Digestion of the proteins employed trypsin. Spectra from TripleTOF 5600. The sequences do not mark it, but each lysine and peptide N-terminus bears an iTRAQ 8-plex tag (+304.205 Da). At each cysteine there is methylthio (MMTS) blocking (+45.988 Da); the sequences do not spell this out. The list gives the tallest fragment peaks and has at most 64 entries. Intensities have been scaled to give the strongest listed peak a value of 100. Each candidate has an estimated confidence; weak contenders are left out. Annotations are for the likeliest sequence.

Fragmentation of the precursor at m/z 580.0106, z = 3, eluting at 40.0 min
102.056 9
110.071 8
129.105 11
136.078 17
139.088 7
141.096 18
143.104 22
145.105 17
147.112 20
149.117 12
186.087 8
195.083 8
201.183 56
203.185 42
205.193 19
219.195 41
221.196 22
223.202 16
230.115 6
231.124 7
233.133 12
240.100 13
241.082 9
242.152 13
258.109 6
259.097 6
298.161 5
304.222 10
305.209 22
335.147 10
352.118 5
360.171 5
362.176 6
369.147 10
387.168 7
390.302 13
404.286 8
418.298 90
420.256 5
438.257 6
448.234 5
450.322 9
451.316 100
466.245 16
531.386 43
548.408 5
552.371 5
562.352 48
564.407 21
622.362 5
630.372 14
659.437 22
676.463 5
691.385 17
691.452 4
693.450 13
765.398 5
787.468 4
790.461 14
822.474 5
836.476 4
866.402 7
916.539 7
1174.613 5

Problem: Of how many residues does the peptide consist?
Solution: Its length is 9 residues.

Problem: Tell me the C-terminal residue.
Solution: K, that is, lysine.

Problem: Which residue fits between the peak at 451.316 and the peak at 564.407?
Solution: Observed difference: 113.091. Matching residue: leucine or isoleucine (L/I). Residue mass: 113.084.

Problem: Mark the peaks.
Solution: 451.316 [y1 +K]; 564.407 [y2 +I]; 693.450 [y3 +E]; 822.474 [y4 +E]; 418.298 [b1 +L]; 531.386 [b2 +L]; 659.437 [b3 +Q]; 916.539 [b5 +QE]; 1174.613 [b7 +EE]; 390.302 [a1]; 102.056 [immonium E]

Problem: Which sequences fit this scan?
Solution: LLQQEEEIK
Reliability: almost certain

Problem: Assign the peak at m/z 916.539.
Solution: The peak at m/z 916.539 belongs to b5, i.e. the first 5 residues (LLQQE), charge 1+.

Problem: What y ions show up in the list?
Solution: y1, y2, y3 and y4.

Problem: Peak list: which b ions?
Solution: b1, b2, b3, b5 and b7.

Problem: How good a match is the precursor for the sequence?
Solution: Error -2.0 ppm vs. calculated m/z 580.0117.